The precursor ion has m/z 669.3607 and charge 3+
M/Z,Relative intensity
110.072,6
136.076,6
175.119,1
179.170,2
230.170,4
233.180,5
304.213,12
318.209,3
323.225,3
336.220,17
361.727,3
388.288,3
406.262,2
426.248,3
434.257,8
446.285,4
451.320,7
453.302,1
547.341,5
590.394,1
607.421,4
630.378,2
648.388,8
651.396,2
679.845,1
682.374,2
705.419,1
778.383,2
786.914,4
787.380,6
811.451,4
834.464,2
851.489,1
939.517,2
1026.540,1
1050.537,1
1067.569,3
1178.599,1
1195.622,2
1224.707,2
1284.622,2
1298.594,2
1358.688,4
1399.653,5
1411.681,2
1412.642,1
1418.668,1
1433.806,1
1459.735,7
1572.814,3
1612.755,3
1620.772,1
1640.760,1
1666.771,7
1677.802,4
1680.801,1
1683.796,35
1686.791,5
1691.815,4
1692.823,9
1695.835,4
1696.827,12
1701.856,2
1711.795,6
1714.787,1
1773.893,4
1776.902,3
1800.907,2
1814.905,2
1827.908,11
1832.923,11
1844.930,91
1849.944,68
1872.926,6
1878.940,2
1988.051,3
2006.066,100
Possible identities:
1) [+304.2071]-ELTYQSEEDRK[+304.2071] (firm)
Monoisotopic mass: 2005.0613 Da; Mass error: -0.5 ppm; Cleavages seen: 10 of 10; Precursor neutral mass: 2005.060 Da; Order not fixed by the main ion series: none
Peak assignments:
451.32: y1
607.42: y2
304.21: y2(2+)
361.73: y3(2+)
851.49: y4
426.25: y4(2+)
1067.57: y6
1195.62: y7
1358.69: y8
679.85: y8(2+)
1459.74: y9
1572.81: y10
786.91: y10(2+)
434.26: b1
547.34: b2
648.39: b3
811.45: b4
939.52: b5
1026.54: b6
1284.62: b8
1399.65: b9
778.38: b10(2+)
590.39: y2-NH3
705.42: y3-NH3
834.46: y4-NH3
1050.54: y6-NH3
1178.60: y7-NH3
630.38: b3-H2O
406.26: a1
2006.07: parent
136.08: imm(Y)

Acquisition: The sample analysed here came from Python bivittatus. Conditions of this sample: material: heart ventricle tissue; mixed: pooled feeding timepoints (TMT multiplex). Protein digestion was performed with trypsin. The experiment used Q Exactive HF-X as its mass spectrometer. Fragment peaks have been charge-reduced to 1+ wherever their charge could be determined.